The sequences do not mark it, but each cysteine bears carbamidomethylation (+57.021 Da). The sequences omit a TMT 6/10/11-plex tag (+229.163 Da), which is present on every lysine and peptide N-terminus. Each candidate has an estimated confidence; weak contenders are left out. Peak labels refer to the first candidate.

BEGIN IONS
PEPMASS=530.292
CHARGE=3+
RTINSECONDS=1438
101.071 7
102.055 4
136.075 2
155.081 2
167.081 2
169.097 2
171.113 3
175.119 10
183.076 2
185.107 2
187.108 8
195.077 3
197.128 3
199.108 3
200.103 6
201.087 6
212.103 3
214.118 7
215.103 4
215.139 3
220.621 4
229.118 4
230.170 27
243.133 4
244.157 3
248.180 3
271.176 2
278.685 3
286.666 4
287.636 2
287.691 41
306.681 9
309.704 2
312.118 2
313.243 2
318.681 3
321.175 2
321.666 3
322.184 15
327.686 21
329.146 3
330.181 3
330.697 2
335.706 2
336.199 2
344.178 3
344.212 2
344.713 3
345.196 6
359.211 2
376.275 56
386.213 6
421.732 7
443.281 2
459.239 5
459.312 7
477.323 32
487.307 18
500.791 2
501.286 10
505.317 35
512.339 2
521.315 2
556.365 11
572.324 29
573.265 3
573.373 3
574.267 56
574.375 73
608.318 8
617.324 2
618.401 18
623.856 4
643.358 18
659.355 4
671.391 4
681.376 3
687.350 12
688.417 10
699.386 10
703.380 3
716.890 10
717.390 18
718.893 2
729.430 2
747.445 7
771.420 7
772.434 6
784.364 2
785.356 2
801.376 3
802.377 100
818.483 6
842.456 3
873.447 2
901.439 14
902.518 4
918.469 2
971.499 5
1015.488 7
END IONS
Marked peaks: 376.275 y1 +K, 477.323 y2 +T, 574.375 y3 +P, 287.691 y3(2+), 688.417 y4 +N, 344.713 y4(2+), 902.518 y6 +DV, 345.196 b1 +D, 459.239 b2 +N, 574.267 b3 +D, 687.350 b4 +I, 802.377 b5 +D, 901.439 b6 +V, 1015.488 b7 +N, 459.312 y2-18, 556.365 y3-18, 278.685 y3-18(2+), 671.391 y4-17, 335.706 y4-18(2+), 336.199 y4-17(2+), 784.364 b5-18, 785.356 b5-17, 659.355 a4, 873.447 a6, 171.113 int PT-28, 187.108 int DV-28, 199.108 int PT, 212.103 int NP, 214.118 int VN, 215.103 int DV, 229.118 int DI, 329.146 int DVN, 230.170 tag ion
Best candidate: DNDIDVNPTK - near certain
Mods: only the fixed ones | Molecular formula: C62[13C]8H115N15[15N]2O24 | Explained intensity: 56% | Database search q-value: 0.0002 | Source protein: Large ribosomal subunit assembly factor BipA (typA, A0A6P1ZH34) | Protein positions: 529-538 | Protein's organism: Oceanidesulfovibrio marinus
Apparently also in the isolation window: AAEAAQAEIEK (3+, m/z 530.30): 501.286 b3, 505.317 y2, 572.324 b4, 618.401 y3, 643.358 b5, 747.445 y4, 771.420 b6, 818.483 y5, 842.456 b7, 971.499 b8

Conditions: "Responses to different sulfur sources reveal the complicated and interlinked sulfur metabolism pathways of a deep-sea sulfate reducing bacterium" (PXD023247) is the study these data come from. The material is from Oceanidesulfovibrio marinus. Experimental condition: run type: fraction series; strain: CS1; material: cells. Proteins were digested with trypsin. The fragmentation method was HCD, and the measurements were made on Q Exactive Plus.